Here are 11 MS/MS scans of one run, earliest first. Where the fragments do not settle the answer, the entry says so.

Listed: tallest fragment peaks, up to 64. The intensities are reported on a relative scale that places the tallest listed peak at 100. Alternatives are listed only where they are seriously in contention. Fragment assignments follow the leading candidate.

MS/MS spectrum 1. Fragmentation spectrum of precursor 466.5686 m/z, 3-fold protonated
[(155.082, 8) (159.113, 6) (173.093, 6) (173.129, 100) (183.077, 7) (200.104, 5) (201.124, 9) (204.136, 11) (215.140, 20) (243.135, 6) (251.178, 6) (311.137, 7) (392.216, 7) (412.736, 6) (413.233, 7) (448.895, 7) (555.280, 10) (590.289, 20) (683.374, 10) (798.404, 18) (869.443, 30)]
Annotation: no assignments
Candidate peptides: no peptide assigned

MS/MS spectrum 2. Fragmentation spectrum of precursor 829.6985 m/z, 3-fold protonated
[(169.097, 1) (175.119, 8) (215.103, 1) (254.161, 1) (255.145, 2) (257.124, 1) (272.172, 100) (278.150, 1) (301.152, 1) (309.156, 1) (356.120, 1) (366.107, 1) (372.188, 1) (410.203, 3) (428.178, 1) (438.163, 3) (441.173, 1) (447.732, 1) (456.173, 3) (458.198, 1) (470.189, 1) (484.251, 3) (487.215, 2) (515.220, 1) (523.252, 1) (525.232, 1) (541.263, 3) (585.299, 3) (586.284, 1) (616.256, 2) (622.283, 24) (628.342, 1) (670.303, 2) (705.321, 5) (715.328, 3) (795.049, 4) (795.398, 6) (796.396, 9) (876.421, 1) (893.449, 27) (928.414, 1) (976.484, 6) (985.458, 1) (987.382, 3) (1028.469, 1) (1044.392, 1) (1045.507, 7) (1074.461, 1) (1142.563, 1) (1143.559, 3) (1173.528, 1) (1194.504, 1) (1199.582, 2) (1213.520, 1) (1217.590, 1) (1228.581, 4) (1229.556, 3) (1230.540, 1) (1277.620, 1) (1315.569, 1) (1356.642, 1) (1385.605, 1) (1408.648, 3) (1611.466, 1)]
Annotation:
  175.119 y1
  272.172 y2
  484.251 y4
  585.299 y5
  796.396 y7
  893.449 y8
  1074.461 y9
  1315.569 y12
  1194.504 y23(2+)
  215.103 b2
  586.284 b6
  715.328 b7
  254.161 y2-18
  255.145 y2-17
  876.421 y8-17
  976.484 y9-98
  1217.590 y12-98
  456.173 b5-17
  257.124 int(QQ)
  309.156 int(PPN)
  366.107 int(PST[Phospho])
  372.188 int(GSNL)
  410.203 int(PPNT)
  428.178 int(NTPD)
  525.232 int(PNTPD)
  622.283 int(PPNTPD)
Candidate peptides:
#1 VDGSNLEGGSQQGPST[Phospho]PPNTPDPR (95%)

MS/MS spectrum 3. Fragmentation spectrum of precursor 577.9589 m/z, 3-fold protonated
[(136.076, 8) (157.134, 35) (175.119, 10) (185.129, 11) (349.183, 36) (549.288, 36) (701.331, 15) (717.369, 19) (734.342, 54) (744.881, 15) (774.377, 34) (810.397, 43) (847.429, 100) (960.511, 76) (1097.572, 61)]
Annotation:
  175.119 y1
  349.183 y3
  734.342 y6
  847.429 y7
  960.511 y8
  1097.572 y9
  549.288 y9(2+)
  774.377 y13(2+)
  185.129 b2
  157.134 a2
Candidate peptides:
#1 IADFSTHLINK[Formyl]DSSR (80%)
#2 another sequence or form (20%)

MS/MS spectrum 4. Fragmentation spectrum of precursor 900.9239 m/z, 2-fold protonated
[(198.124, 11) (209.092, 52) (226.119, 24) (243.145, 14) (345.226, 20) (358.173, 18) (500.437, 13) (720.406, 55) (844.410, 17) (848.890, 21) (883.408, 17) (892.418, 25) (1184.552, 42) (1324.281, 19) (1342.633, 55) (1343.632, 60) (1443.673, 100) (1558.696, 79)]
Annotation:
  345.226 y3
  720.406 y6
  1184.552 y9
  1342.633 y11
  1443.673 y12
  1558.696 y13
  243.145 b2
  358.173 b3
  226.119 b2-17
  892.418 p-17(2+)
  1343.632 y11 isotope
Candidate peptides:
#1 NKDTGTYE[Carbamidomethyl]DFVEGLR (25%)
#2 NKDTGTYED[Carbamidomethyl]FVEGLR (15%)
#3 another sequence or form (60%)

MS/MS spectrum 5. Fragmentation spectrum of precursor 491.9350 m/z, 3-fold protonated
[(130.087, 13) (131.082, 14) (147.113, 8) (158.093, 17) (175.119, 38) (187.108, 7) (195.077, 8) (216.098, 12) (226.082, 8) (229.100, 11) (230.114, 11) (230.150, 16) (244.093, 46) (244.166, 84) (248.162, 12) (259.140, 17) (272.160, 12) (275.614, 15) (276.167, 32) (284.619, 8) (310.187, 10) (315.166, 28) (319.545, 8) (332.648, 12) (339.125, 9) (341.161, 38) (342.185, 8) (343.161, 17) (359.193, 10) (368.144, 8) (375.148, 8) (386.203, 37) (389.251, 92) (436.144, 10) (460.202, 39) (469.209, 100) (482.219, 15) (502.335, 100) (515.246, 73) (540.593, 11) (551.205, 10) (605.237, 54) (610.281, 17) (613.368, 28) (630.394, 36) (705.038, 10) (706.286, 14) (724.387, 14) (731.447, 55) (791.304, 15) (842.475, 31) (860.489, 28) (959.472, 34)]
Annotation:
  175.119 y1
  276.167 y2
  389.251 y3
  502.335 y4
  630.394 y5
  731.447 y6
  860.489 y7
  272.160 b2
  386.203 b3
  515.246 b4
  158.093 y1-17
  259.140 y2-17
  613.368 y5-17
  842.475 y7-18
  131.082 a1
  244.166 a2
  216.098 int(NE-28)
  226.082 int(NE-18)
  230.114 int(TQ)
  244.093 int(NE)
  343.161 int(NEV)
Candidate peptides:
#1 [Carbamidomethyl]-TINEVETQILTR (75%)
#2 another sequence or form (25%)

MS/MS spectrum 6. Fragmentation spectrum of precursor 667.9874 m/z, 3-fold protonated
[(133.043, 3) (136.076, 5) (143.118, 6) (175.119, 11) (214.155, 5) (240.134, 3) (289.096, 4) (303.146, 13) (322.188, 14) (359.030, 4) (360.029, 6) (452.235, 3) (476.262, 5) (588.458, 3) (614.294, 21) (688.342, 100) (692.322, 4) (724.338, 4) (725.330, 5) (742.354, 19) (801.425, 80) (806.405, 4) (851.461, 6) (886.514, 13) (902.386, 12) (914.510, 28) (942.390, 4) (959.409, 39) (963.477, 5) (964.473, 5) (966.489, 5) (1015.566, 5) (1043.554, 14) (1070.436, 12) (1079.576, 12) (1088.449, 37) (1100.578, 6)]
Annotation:
  175.119 y1
  322.188 y2
  614.294 y4
  742.354 y5
  902.386 y6
  959.409 y7
  1088.449 y8
  476.262 b3
  688.342 b5
  801.425 b6
  914.510 b7
  1043.554 b8
  1100.578 b9
  724.338 y5-18
  725.330 y5-17
  1070.436 y8-18
  886.514 a7
  1015.566 a8
  289.096 int(C[Carbamidomethyl]Q)
  133.043 immonium C(cam)
  136.076 immonium Y
Candidate peptides:
#1 [Carbamidomethyl]-YRVPDLLEGC[Carbamidomethyl]QYEFR (60%)
#2 another sequence or form (40%)

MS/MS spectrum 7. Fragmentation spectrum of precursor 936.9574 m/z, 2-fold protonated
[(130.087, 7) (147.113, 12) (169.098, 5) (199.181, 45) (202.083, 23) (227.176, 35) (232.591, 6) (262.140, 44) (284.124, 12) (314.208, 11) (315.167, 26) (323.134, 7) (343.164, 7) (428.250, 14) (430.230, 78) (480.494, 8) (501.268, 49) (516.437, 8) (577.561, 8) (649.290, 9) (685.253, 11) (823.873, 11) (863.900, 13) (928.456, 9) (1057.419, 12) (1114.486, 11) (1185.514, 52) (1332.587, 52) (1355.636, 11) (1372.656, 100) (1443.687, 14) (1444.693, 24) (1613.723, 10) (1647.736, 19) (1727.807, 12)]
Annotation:
  147.113 y1
  262.140 y2
  430.230 y4
  501.268 y5
  1114.486 y11
  1185.514 y12
  1332.587 y13
  823.873 y16(2+)
  227.176 b2
  314.208 b3
  428.250 b4
  1372.656 b13
  1443.687 b14
  130.087 y1-17
  315.167 y3-18
  1355.636 b13-17
  199.181 a2
  169.098 int(AP)
  202.083 int(SN)
  284.124 int(PAD)
Candidate peptides:
#1 LLSNLFANYAGADAPADK and a sodium ion in place of a proton (+21.982 Da), position not fixed by the fragments (90%)

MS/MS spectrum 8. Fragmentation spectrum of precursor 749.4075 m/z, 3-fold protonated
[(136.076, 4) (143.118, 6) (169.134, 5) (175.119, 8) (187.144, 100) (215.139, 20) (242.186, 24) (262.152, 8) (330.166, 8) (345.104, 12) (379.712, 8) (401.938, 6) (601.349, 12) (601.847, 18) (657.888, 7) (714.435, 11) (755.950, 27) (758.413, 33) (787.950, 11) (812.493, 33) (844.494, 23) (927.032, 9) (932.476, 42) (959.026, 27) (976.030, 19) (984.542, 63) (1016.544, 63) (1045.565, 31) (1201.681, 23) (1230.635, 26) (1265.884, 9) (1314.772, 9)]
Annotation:
  175.119 y1
  1201.681 y11
  601.349 y11(2+)
  1314.772 y12
  657.888 y12(2+)
  714.435 y13(2+)
  787.950 y14(2+)
  844.494 y15(2+)
  959.026 y17(2+)
  1016.544 y18(2+)
  215.139 b2
  330.166 b3
  755.950 y14-64(2+)
  812.493 y15-64(2+)
  927.032 y17-64(2+)
  984.542 y18-64(2+)
  187.144 a2
  242.186 int(IK)
  345.104 int(DND)
Candidate peptides:
#1 TLDNDIM[Oxidation]LIKLSSP[Oxidation]VTLNAR (30%)
#2 another sequence or form (70%)

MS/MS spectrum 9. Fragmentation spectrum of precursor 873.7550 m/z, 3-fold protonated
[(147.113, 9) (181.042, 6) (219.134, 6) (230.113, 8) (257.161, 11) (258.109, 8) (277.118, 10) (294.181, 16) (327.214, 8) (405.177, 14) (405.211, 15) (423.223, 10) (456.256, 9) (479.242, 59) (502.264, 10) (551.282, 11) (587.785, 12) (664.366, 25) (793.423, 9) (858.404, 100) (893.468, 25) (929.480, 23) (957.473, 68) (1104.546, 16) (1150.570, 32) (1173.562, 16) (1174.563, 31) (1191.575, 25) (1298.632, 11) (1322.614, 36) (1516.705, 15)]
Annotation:
  147.113 y1
  294.181 y2
  423.223 y3
  551.282 y4
  664.366 y5
  893.468 y7
  1150.570 y9
  327.214 b2
  456.256 b3
  858.404 b8
  957.473 b9
  479.242 b9(2+)
  1104.546 b10
  1191.575 b11
  1322.614 b12
  405.211 y3-18
  502.264 y8-18(2+)
  1173.562 b11-18
  929.480 a9
  230.113 int(QT)
  258.109 int(EQ)
  277.118 int(FE)
  405.177 int(FEQ)
Candidate peptides:
#1 [Carbamidomethyl]-RIEGGSSNVFSMFEQTQIQEFK (70%)
#2 another sequence or form (30%)

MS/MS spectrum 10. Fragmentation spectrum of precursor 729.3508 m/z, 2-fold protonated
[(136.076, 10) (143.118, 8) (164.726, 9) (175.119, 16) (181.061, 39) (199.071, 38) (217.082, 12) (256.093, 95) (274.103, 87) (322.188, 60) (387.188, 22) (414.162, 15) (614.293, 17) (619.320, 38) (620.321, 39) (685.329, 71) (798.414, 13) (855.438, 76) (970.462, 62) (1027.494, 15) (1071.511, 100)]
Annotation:
  175.119 y1
  322.188 y2
  614.293 y4
  685.329 y5
  798.414 y6
  855.438 y7
  970.462 y8
  1071.511 y9
  217.082 b2
  274.103 b3
  387.188 b4
  199.071 b2-18
  256.093 b3-18
  136.076 immonium Y
Candidate peptides:
#1 [Formyl]-STGLTDGIAYEFR (90%)

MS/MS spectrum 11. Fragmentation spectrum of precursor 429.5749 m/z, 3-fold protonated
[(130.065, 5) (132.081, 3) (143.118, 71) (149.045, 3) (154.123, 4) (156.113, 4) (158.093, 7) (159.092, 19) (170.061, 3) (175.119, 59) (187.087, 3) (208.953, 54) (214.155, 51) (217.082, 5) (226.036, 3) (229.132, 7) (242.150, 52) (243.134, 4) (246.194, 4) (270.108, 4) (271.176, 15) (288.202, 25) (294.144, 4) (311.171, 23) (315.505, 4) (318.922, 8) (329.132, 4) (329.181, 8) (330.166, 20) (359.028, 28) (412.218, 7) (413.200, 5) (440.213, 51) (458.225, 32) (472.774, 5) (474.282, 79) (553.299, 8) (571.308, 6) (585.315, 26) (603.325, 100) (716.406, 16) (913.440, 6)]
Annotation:
  175.119 y1
  288.202 y2
  474.282 y3
  603.325 y4
  716.406 y5
  242.150 b2
  329.181 b3
  458.225 b4
  571.308 b5
  158.093 y1-17
  271.176 y2-17
  229.132 y3-17(2+)
  585.315 y4-18
  311.171 b3-18
  440.213 b4-18
  553.299 b5-18
  143.118 a1
  214.155 a2
  217.082 int(SE)
  243.134 int(EL)
  330.166 int(SEL)
  159.092 immonium W
Candidate peptides:
#1 [Carbamidomethyl]-LASELLEWIR (70%)
#2 another sequence or form (30%)

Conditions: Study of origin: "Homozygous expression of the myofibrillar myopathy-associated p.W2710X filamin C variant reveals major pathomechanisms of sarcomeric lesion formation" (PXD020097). Taxon: Mus musculus. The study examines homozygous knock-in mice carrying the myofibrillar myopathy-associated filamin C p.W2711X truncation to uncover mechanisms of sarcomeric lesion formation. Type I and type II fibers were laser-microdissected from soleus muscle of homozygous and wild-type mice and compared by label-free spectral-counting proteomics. For digestion, trypsin was used. Instrument = Q Exactive.